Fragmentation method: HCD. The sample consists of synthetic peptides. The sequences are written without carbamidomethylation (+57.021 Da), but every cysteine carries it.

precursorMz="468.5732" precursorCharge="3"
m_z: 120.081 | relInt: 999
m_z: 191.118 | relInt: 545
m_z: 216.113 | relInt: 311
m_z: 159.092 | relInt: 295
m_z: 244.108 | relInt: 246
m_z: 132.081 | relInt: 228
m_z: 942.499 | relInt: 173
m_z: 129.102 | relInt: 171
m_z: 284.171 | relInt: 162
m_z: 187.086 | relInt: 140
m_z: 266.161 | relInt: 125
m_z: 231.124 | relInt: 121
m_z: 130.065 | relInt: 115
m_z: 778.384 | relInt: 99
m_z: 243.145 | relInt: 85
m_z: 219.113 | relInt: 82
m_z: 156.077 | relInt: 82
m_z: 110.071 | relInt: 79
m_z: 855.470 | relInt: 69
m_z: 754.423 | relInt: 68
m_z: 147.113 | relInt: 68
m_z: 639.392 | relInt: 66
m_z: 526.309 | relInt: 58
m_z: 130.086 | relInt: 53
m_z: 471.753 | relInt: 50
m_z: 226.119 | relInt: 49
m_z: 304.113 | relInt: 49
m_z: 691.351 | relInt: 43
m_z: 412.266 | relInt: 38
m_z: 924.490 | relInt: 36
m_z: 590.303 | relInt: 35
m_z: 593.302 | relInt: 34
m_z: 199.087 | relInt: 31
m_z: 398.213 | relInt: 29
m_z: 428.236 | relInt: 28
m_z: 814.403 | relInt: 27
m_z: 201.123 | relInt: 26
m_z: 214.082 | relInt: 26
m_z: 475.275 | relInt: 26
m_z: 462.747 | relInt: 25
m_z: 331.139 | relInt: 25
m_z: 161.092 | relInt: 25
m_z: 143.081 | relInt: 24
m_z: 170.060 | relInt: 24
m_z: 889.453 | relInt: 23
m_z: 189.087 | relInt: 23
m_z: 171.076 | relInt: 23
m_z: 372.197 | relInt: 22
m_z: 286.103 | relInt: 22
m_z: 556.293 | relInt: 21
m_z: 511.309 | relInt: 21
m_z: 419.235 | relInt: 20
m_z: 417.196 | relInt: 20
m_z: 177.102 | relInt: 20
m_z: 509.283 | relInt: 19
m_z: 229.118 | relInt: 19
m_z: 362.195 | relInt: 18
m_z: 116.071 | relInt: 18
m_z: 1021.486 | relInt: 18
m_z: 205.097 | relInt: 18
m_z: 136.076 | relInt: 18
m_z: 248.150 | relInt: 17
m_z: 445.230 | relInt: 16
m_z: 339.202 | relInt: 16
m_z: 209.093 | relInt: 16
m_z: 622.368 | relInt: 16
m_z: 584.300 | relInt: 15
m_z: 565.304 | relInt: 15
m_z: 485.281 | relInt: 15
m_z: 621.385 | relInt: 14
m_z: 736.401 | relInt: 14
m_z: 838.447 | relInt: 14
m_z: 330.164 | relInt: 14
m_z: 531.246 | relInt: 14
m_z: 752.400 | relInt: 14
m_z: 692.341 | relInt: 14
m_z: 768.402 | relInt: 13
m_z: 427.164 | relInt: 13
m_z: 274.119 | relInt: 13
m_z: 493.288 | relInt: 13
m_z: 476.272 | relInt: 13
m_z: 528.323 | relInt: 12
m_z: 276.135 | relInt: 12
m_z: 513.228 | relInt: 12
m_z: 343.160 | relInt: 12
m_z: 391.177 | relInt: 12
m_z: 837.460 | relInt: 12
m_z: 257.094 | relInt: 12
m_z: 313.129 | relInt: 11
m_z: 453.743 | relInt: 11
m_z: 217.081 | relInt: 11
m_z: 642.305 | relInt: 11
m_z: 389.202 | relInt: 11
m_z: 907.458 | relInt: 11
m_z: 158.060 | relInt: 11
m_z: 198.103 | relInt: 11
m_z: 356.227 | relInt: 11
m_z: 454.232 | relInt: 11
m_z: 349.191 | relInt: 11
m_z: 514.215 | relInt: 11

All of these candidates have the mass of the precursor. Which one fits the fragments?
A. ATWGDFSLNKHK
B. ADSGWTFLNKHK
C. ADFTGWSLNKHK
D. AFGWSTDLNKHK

D; AFGWSTDLNKHK. b and y ion matches: 5 for A, 5 for B, 5 for C and 13 for D.

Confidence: near certain, 99%
What each peak is: imm(H) 110.071, imm(F) 120.081, y1-H2O 129.102, y1-NH3 130.086, y1 147.113, imm(W) 159.092, internal-ST-CO 161.092, internal-ST-H2O 171.076, internal-FG-CO 177.102, internal-ST 189.087, a2 191.118, internal-DL-CO 201.123, internal-FG 205.097, internal-GW-CO 216.113, internal-TD 217.081, b2 219.113, internal-DL 229.118, internal-NK 243.145, internal-GW 244.108, y2-H2O 266.161, internal-WS 274.119, b3 276.135, y2 284.171, internal-STD-H2O 286.103, internal-STD 304.113, internal-GWS-H2O 313.129, internal-TDL 330.164, internal-GWS 331.139, internal-DLN 343.160, internal-LNK 356.227, internal-FGW 391.177, y3 412.266, internal-STDL 417.196, y7-H2O++ 419.235, y7++ 428.236, y8-H2O++ 462.747, y8++ 471.753, internal-LNKH 493.288, y4-NH3 509.283, y4 526.309, y10-H2O++ 584.300, y10++ 593.302, y5-NH3 622.368, y5 639.392, y6 754.423, y7-H2O 837.460, y7-NH3 838.447, y7 855.470, y8-H2O 924.490, y8 942.499